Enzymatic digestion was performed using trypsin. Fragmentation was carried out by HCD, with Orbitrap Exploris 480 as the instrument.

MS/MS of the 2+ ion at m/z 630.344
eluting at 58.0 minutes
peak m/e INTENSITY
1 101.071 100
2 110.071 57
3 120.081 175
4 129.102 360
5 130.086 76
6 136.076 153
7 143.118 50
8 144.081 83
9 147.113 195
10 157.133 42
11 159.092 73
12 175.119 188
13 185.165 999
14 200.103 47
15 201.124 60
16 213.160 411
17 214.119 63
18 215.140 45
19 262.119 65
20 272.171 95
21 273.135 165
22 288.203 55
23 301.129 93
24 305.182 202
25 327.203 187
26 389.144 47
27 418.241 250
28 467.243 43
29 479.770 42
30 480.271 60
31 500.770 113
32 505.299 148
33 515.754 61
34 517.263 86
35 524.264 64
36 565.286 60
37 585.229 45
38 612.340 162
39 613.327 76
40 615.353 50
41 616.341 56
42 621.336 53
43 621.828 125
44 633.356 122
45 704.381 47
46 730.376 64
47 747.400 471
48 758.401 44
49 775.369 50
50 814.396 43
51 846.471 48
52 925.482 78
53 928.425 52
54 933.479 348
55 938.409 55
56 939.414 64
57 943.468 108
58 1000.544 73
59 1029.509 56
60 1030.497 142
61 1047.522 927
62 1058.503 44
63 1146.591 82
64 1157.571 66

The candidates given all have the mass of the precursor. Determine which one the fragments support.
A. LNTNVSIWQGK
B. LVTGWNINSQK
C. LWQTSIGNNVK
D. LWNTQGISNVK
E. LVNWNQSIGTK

E, sequence LVNWNQSIGTK.

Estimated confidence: 99%
Annotated peaks: 101.071 -> imm Q, 129.102 -> y1-H2O+, 130.086 -> y1-NH3+, 147.113 -> y1+, 159.092 -> imm W, 185.165 -> a2+, 201.124 -> SI internal, 213.160 -> b2+, 214.119 -> VN internal, 273.135 -> NW-CO internal, 301.129 -> NW internal, 305.182 -> y3+, 327.203 -> b3+, 467.243 -> y8++, 505.299 -> y5+, 515.754 -> y9-NH3++, 524.264 -> y9++, 565.286 -> y10-NH3++, 621.336 -> precursor-H2O++, 621.828 -> precursor-NH3++, 633.356 -> y6+, 730.376 -> y7-NH3+, 747.400 -> y7+, 933.479 -> y8+, 1029.509 -> y9-H2O+, 1030.497 -> y9-NH3+, 1047.522 -> y9+, 1146.591 -> y10+